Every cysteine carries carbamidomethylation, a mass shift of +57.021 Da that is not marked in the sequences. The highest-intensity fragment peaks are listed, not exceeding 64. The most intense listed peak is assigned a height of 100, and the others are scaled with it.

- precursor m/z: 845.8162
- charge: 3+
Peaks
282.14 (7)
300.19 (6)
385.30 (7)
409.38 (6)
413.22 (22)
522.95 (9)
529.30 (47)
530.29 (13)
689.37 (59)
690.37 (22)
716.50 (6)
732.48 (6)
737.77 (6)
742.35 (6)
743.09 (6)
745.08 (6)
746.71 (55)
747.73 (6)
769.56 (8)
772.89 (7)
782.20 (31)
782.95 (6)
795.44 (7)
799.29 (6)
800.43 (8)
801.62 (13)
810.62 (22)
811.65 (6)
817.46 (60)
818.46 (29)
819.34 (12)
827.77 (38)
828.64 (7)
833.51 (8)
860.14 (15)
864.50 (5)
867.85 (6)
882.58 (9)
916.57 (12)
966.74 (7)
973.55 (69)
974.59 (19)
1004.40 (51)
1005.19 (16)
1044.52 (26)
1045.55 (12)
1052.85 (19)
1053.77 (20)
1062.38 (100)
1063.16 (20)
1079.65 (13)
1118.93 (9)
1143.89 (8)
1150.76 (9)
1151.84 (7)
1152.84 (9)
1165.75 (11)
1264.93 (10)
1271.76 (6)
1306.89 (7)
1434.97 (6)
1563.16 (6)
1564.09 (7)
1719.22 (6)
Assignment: VSLLPTGTIGLLVNLAGVQCPSLGR - 99%
Modifications: only the fixed ones
Molecular formula: C112H195N31O33S
Intensity explained: 80%
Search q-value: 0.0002
Source protein: Uncharacterized protein (CHLRE_11g477850v5, A0A2K3D8G2)
Species: Chlamydomonas reinhardtii
Observed mass: 2534.427 Da
Residues the ladder does not order: V1-L3, P5-T8, G10-L11, N14-L15, P21-L23, G24-R25
Marked peaks:
- 282.14: b3-H2O
- 300.19: b3
- 409.38: y7++
- 413.22: b4
- 522.95: y10++
- 529.30: y5
- 530.29: y5 isotope
- 689.37: y6
- 690.37: y6 isotope
- 742.35: y14++
- 746.71: b15++
- 769.56: b8
- 782.20: b16++
- 800.43: y7-NH3
- 801.62: b17-H2O++
- 810.62: b17++
- 817.46: y7
- 818.46: y7 isotope
- 827.77: y16++
- 860.14: b18++
- 864.50: b9-H2O
- 882.58: b9
- 916.57: y8
- 973.55: y9
- 974.59: y9 isotope
- 1004.40: b20++
- 1044.52: y10
- 1045.55: y10 isotope
- 1052.85: b21++ or b11
- 1062.38: y21++
- 1118.93: y22++
- 1143.89: b23-H2O++
- 1152.84: b23++
- 1165.75: b12
- 1264.93: b13
- 1271.76: y12
- 1563.16: b16
- 1564.09: b16 isotope
- 1719.22: b18

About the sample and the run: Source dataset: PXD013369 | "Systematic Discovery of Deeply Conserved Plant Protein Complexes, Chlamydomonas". The sample originates from Chlamydomonas reinhardtii. Conditions of this sample: run type: fraction series; strain: UTEX 2337 (cell wall-less); material: whole cells; extract: nuclear extract (CelLytic PN kit); method: size exclusion fractionation (BioSep-SEC-s4000), Orbitrap Fusion; fraction: 27. Protein digestion was performed with trypsin. Fragments were measured at unit resolution, so match them within 0.5 m/z.